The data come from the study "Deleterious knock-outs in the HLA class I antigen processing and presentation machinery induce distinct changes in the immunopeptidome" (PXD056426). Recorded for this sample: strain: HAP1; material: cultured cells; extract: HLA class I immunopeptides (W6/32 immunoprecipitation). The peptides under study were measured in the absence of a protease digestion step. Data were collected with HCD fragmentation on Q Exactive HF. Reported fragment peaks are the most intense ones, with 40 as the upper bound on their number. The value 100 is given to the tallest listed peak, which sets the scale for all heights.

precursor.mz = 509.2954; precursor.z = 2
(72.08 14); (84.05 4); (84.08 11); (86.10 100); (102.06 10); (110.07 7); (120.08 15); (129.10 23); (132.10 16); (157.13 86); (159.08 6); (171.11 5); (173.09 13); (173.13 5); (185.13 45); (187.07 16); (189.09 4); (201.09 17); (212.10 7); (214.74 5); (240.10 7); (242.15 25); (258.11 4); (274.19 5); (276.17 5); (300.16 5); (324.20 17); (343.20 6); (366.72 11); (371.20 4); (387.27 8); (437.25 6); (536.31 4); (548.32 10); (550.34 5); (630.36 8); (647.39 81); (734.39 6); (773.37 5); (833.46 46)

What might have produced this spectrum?
ALGEPLYRV - 99%

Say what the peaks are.
274.19 = y2 | 437.25 = y3 | 550.34 = y4 | 647.39 = y5 | 324.20 = y5(2+) | 833.46 = y7 | 185.13 = b2 | 242.15 = b3 | 371.20 = b4 | 630.36 = y5-NH3 | 157.13 = a2 | 343.20 = a4 | 159.08 = internal-GE-CO | 171.11 = internal-LG | 187.07 = internal-GE | 300.16 = internal-LGE | 72.08 = immonium V | 84.05 = immonium E-H2O | 86.10 = immonium L/I | 102.06 = immonium E

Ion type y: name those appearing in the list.
y2, y3, y4, y5 and y7.